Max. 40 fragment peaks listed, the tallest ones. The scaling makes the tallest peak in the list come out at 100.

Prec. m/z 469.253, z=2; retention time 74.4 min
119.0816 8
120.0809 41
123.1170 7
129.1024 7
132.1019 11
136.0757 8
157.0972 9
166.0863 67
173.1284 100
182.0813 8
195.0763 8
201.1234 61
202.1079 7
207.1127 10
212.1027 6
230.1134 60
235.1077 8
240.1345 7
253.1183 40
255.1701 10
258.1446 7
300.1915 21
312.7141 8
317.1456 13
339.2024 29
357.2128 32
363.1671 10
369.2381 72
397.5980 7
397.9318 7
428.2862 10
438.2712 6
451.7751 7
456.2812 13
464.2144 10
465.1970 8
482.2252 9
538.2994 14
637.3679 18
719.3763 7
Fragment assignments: 173.1284 (a2), 166.0863 (y1), 201.1234 (b2), 230.1134 (internal-TQ), 120.0809 (imm(F)), 253.1183 (y2), 357.2128 (b4), 339.2024 (b4-18), 300.1915 (b3), 317.1456 (internal-TQS), 456.2812 (b5), 428.2862 (a5), 363.1671 (y3-18), 464.2144 (y4-18), 482.2252 (y4), 157.0972 (internal-VG), 235.1077 (y2-18), 465.1970 (y4-17), 240.1345 (internal-GVT-18), 258.1446 (internal-GVT), 129.1024 (internal-VG-28), 719.3763 (y7-18), 438.2712 (b5-18), 212.1027 (internal-TQ-18)
Assignment: SLVGVTQSF (99%)
PTMs: none
Chemical formula: C42H68N10O14
Calculated monoisotopic mass: 936.4916 Da
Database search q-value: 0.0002
Protein match: Neurabin-2 (PPP1R9B, Q96SB3)
Protein positions: 556-564
Residues the ladder does not order: S1-L2, T6-Q7

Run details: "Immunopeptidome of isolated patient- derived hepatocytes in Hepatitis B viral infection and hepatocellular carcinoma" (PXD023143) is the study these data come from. Species sampled: Homo sapiens. Conditions of this sample: extract: HLA-I bound peptides (immunoprecipitation). Note that the peptides were measured with no protease digestion. Acquisition: HCD on Orbitrap Fusion Lumos.